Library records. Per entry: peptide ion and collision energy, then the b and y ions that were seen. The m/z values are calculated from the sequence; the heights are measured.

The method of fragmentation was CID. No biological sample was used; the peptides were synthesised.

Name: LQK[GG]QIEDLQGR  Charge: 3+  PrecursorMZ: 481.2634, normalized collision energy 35
175.119[2] [y1]
180.603[1] [y3(2+)]
232.140[23] [y2]
237.145[4] [y4(2+)]
242.150[20] [b2]
242.648[8] [b3(2+)]
294.659[6] [y5(2+)]
306.677[8] [b4(2+)]
359.180[8] [y6(2+)]
360.199[51] [y3]
363.219[24] [b5(2+)]
415.722[23] [y7(2+)]
427.740[69] [b6(2+)]
473.283[33] [y4]
485.254[2] [b7(2+)]
541.796[29] [b8(2+)]
588.310[100] [y5]
600.820[64] [y9(2+)]
605.825[18] [b9(2+)]
612.346[22] [b4]
634.336[2] [b10(2+)]
664.849[12] [y10(2+)]
717.353[41] [y6]
725.430[19] [b5]
830.437[6] [y7]
854.473[4] [b6]
969.500[3] [b7]

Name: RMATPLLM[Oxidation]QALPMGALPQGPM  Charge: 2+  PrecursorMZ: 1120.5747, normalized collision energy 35
432.191[2] [y4]
529.244[61] [y5]
557.286[2] [b5]
642.328[15] [y6]
735.885[2] [b13(2+)]
764.396[3] [b14(2+)]
770.387[5] [y8]
783.455[7] [b7]
799.914[8] [b15(2+)]
856.456[3] [b16(2+)]
901.427[3] [y9]
930.490[14] [b8]
969.012[12] [b18(2+)]
997.523[21] [b19(2+)]
998.480[100] [y10]
1046.049[2] [b20(2+)]
1058.549[10] [b9]
1111.564[13] [y11]
1129.586[5] [b10]
1242.670[91] [b11]
1310.660[12] [y13]
1339.723[2] [b12]
1457.695[4] [y14]
1470.763[6] [b13]
1527.784[2] [b14]
1570.779[2] [y15]
1598.822[14] [b15]
1711.906[95] [b16]
1994.038[4] [b19]

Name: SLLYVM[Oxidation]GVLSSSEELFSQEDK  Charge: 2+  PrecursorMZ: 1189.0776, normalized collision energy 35
391.182[5] [y3]
477.271[4] [b4]
519.241[4] [y4]
576.339[6] [b5]
606.273[39] [y5]
649.791[1] [y11(2+)]
693.307[2] [y12(2+)]
723.375[4] [b6]
749.849[3] [y13(2+)]
753.341[28] [y6]
780.396[5] [b7]
799.383[3] [y14(2+)]
827.894[2] [y15(2+)]
866.425[17] [y7]
879.464[27] [b8]
901.412[4] [y16(2+)]
950.946[13] [y17(2+)]
992.549[24] [b9]
995.468[24] [y8]
1032.478[19] [y18(2+)]
1079.581[23] [b10]
1089.020[20] [y19(2+)]
1124.511[36] [y9]
1145.562[16] [y20(2+)]
1166.613[20] [b11]
1211.543[27] [y10]
1253.645[3] [b12]
1298.575[61] [y11]
1382.687[8] [b13]
1385.607[100] [y12]
1498.691[81] [y13]
1511.730[10] [b14]
1597.759[9] [y14]
1624.814[15] [b15]
1654.781[35] [y15]
1771.882[24] [b16]
1801.816[21] [y16]
1858.914[5] [b17]
1900.884[10] [y17]
1986.973[4] [b18]

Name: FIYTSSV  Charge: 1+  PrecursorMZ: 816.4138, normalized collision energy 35
261.160[6] [b2]
292.150[2] [y3]
393.198[25] [y4]
424.223[19] [b3]
525.271[54] [b4]
556.261[65] [y5]
612.303[53] [b5]
699.335[100] [b6]

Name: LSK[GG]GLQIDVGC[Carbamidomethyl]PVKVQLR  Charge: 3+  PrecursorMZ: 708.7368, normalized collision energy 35
371.750[3] [y6(2+)]
416.262[4] [y3]
420.277[10] [y7(2+)]
427.758[1] [b7(2+)]
443.261[14] [b3]
500.283[9] [b4]
515.330[8] [y4]
528.803[8] [y9(2+)]
534.806[3] [b9(2+)]
563.317[1] [b10(2+)]
578.337[43] [y10(2+)]
613.367[11] [b5]
635.850[12] [y11(2+)]
643.425[15] [y5]
691.858[5] [b12(2+)]
692.392[23] [y12(2+)]
741.425[5] [b6]
742.493[5] [y6]
756.422[39] [y13(2+)]
805.440[3] [b14(2+)]
812.964[21] [y14(2+)]
839.546[19] [y7]
841.475[100] [y15(2+)]
854.509[6] [b7]
919.004[1] [b16(2+)]
962.543[26] [y16(2+)]
969.536[14] [b8]
975.546[1] [b17(2+)]
999.577[3] [y8]
1006.060[8] [y17(2+)]
1056.598[4] [y9]
1068.605[1] [b9]
1125.626[1] [b10]
1155.667[3] [y10]
1270.694[3] [y11]
1285.657[1] [b11]

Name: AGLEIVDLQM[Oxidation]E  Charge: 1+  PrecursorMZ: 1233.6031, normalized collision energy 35
371.193[2] [b4]
423.154[2] [y3]
484.277[9] [b5]
536.238[10] [y4]
583.345[13] [b6]
651.265[40] [y5]
698.372[45] [b7]
750.334[27] [y6]
811.456[100] [b8]
863.418[24] [y7]
939.515[74] [b9]
992.461[2] [y8]
1086.550[77] [b10]
1105.545[5] [y9]
1162.566[3] [y10]

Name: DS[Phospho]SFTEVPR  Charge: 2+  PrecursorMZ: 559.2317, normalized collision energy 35
175.119[9] [y1]
272.172[100] [y2]
283.033[5] [b2]
301.169[2] [y5(2+)]
370.065[3] [b3]
371.240[58] [y3]
418.219[3] [y7(2+)]
500.283[34] [y4]
501.718[77] [y8(2+)]
517.133[18] [b4]
601.330[60] [y5]
618.181[3] [b5]
747.223[14] [b6]
748.399[75] [y6]
835.431[8] [y7]
846.292[16] [b7]
943.344[3] [b8]